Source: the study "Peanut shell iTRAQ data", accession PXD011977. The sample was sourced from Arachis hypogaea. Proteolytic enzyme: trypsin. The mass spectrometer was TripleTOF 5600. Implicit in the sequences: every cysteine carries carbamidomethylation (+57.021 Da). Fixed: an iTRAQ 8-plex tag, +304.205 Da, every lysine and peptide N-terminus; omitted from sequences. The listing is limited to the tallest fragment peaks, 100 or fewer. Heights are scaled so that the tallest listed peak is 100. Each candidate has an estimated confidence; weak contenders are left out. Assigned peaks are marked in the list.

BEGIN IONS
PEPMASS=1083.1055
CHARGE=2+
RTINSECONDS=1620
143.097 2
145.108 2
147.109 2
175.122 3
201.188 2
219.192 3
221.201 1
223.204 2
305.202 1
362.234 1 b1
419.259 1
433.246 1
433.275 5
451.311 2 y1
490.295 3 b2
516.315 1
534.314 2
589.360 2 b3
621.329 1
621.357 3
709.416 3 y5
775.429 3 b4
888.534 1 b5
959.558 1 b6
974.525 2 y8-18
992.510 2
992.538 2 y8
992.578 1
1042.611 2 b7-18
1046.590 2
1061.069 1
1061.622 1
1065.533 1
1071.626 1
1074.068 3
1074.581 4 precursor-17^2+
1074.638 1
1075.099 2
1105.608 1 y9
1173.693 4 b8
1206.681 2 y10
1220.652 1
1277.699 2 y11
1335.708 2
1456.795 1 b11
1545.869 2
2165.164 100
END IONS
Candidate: GQVWLATIPADGSGGK [secure]
Modifications: only the fixed ones | Calculated monoisotopic mass: 2164.2102 Da | Precursor mass error: -6.3 ppm | Bond coverage: 10 of 15 | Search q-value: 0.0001 | Protein's organism: Arachis hypogaea | Precursor neutral mass: 2164.196 Da